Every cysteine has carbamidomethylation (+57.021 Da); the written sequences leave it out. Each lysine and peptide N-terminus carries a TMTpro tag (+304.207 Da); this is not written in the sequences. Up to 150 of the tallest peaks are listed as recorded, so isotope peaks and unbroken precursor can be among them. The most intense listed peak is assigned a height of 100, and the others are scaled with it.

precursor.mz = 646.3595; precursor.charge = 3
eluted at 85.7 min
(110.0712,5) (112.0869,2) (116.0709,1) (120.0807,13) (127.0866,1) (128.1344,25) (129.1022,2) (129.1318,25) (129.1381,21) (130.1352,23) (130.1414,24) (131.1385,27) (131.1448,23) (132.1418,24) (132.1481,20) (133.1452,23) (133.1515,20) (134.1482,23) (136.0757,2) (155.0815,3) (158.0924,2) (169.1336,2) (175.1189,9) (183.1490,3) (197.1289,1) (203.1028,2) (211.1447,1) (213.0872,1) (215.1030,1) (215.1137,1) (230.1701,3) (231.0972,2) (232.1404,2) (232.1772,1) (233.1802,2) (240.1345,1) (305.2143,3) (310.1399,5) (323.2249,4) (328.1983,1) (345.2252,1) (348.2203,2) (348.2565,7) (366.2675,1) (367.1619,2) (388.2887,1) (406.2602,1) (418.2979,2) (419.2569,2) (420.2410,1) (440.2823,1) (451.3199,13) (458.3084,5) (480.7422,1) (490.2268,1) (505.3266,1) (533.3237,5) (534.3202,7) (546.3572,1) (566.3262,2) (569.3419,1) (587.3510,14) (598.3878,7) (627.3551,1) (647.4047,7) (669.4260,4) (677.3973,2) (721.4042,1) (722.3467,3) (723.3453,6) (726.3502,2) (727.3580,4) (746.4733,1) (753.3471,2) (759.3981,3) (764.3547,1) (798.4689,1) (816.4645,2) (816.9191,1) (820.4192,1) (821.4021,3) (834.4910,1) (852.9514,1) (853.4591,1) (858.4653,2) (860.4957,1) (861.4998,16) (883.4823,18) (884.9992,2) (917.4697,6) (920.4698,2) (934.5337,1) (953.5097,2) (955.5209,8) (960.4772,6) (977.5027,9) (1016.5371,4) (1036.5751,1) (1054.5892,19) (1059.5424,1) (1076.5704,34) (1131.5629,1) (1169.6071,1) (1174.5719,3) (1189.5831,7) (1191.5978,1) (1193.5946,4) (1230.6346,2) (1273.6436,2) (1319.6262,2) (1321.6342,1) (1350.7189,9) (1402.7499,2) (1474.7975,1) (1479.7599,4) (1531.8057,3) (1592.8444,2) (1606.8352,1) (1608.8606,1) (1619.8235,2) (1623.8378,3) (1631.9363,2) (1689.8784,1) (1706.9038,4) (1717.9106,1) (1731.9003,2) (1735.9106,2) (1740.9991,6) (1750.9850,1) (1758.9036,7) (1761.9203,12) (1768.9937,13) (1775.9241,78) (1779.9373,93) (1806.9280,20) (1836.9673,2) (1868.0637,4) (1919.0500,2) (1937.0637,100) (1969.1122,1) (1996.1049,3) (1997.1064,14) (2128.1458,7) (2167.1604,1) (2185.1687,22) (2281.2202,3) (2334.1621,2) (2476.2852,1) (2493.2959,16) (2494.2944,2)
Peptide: TGAIVDVPVGDELLGR with a sodium ion in place of a proton (+21.982 Da) (unlocalised)
Reliability: 90%
Annotation: 175.1189 = y1+, 232.1404 = y2+, 345.2252 = y3+, 458.3084 = y4+, 587.3510 = y5+, 759.3981 = y7+, 858.4653 = y8+, 955.5209 = y9+, 1054.5892 = y10+, 1191.5978 = y11+, 1474.7975 = y14+, 1531.8057 = y15+, 406.2602 = b1+, 534.3202 = b3+, 746.4733 = b5+, 883.4823 = b6+, 1350.7189 = b11+, 1479.7599 = b12+, 1592.8444 = b13+, 158.0924 = y1-NH3+, 215.1137 = y2-NH3+, 328.1983 = y3-NH3+, 569.3419 = y5-H2O+, 1036.5751 = y10-H2O+, 1174.5719 = y11-NH3+, 1273.6436 = y12-NH3+, 1937.0637 = prec+, 112.0869 = imm R-NH3, 305.2143 = whole tag, 128.1344 = reporter, 129.1318 = reporter, 129.1381 = reporter, 130.1352 = reporter, 130.1414 = reporter, 131.1385 = reporter, 131.1448 = reporter, 132.1418 = reporter, 132.1481 = reporter, 133.1452 = reporter, 133.1515 = reporter, 134.1482 = reporter

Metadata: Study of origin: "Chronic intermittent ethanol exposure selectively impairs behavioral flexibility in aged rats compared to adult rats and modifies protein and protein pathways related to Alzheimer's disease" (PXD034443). Organism of origin: Rattus norvegicus. Conditions of this sample: material: hippocampus; time: aged (70 weeks old at start); tmt mix: ethanol gavage and water gavage rats; fraction: 22. The proteins underwent trypsin digestion. These spectra were measured on Q Exactive HF.